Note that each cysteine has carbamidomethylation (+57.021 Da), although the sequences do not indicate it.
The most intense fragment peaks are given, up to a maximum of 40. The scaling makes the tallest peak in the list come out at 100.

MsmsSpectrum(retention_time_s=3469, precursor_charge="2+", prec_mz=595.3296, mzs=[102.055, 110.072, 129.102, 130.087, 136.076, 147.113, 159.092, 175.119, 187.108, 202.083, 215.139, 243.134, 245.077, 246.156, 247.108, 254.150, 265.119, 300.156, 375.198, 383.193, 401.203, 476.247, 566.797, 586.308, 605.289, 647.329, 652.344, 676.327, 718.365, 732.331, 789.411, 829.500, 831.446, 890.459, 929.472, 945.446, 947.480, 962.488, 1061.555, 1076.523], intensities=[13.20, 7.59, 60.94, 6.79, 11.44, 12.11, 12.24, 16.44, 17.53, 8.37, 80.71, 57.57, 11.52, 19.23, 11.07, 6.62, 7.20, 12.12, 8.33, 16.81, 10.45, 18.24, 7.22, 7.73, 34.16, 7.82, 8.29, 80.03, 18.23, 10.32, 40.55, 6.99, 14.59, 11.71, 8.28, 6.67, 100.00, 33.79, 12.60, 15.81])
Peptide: KVMLASWAQR
Match confidence: 90%
Elemental formula: C53H88N16O13S | Mass error: +0.8 ppm | Explained intensity: 14% | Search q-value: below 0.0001
Matched peaks: 159.092: imm(W), 175.119: y(1), 647.329: y(5), 718.365: y(6), 831.446: y(7), 962.488: y(8), 1061.555: y(9)

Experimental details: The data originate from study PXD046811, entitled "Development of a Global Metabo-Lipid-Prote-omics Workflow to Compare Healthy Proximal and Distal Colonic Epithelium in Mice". The sample was taken from Mus musculus. Sample details: genotype: wild type; health: healthy. Proteolysis was carried out with trypsin. Instrument: Q Exactive HF-X (fragmentation by HCD).